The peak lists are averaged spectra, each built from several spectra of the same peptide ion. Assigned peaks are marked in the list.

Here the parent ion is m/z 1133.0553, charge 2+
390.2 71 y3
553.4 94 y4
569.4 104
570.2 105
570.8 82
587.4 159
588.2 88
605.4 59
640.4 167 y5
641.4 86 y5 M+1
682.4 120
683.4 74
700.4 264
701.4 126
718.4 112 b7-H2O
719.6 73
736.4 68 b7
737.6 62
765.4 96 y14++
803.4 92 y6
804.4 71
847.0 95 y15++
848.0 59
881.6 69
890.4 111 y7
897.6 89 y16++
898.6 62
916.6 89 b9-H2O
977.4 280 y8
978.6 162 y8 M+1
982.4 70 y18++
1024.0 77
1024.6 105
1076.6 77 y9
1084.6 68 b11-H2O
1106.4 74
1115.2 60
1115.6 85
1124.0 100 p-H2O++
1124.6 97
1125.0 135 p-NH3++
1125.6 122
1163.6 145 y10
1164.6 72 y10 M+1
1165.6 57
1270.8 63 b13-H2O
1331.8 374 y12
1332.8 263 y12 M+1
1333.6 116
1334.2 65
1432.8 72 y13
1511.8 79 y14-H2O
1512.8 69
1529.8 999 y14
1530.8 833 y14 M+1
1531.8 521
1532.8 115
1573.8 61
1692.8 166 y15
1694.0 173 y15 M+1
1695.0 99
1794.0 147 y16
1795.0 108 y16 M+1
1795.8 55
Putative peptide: ISTGITYPTPASVSSYSYQSR
Reliability: confident
Modified residues: none | Calculated monoisotopic mass: 2264.0961 Da | Intensity explained: 62%

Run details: The sample originates from Danio rerio. Fragmentation was done with CID. Fragment tolerance: 0.5 m/z.